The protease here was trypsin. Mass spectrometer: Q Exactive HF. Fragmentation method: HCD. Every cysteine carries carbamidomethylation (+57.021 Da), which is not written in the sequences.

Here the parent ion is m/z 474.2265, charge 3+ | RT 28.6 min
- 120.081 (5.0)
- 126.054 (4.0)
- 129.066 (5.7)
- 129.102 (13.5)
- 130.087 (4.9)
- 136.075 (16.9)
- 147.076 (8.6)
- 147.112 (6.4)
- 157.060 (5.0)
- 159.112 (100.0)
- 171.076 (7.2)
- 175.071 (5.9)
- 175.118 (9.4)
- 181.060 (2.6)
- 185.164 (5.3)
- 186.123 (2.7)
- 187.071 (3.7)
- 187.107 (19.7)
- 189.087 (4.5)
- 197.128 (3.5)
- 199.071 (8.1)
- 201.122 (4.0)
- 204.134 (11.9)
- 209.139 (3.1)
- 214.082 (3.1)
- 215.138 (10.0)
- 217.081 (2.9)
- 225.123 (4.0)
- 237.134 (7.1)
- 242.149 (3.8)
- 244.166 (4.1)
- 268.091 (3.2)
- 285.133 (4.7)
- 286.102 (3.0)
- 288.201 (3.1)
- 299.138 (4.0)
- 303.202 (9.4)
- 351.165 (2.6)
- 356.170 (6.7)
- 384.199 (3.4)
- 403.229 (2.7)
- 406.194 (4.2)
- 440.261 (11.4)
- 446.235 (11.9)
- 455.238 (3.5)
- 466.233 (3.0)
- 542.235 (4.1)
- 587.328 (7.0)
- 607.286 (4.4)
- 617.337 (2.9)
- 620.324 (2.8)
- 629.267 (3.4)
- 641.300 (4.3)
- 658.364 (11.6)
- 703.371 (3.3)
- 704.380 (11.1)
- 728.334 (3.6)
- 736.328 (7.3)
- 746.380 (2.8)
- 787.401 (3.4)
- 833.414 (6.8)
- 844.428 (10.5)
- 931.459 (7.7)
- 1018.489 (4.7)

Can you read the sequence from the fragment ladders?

The precursor is at m/z 474.2265, its charge is 3+, and its neutral mass is 1419.658 Da.

y ions: C-terminus first, starting mass water plus a proton (19.018):
y1 147.112: +128.094 = K
y2 204.134: +57.022 = G
y3 303.202: +99.068 = V
y4 440.261: +137.059 = H
y5 587.328: +147.067 = F
y6 658.364: +71.036 = A
y7 787.401: +129.037 = E
y8 844.428: +57.027 = G
y9 931.459: +87.031 = S
y10 1018.489: +87.030 = S
The last y ion falls 402.18 short of MH+, which corresponds to unidentified residues

Together the steps give [gap 402.18]SSGEAFHVGK, with each open stretch written as its mass.

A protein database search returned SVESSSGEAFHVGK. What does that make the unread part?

402.18: SVES, 402.175 by calculation
The whole peptide comes to 1419.663 Da, against 1419.658 measured.

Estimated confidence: 99%
Matched peaks:
120.081,imm F
129.102,y(1)-H2O
130.087,y(1)-NH3
147.076,int(SS-CO)
147.112,y(1)
157.060,int(SS-H2O)
159.112,a(2)
175.071,int(SS)
186.123,y(2)-H2O
187.071,int(GE)
187.107,b(2)
189.087,int(ES-CO)
199.071,int(ES-H2O)
204.134,y(2)
209.139,int(HV-CO)
217.081,int(ES)
237.134,int(HV)
285.133,int(FH)
303.202,y(3)
356.170,int(AFH)
384.199,int(FHV)
440.261,y(4)
455.238,int(AFHV)
466.233,y(9)++
587.328,y(5)
658.364,y(6)
787.401,y(7)
844.428,y(8)
931.459,y(9)
1018.489,y(10)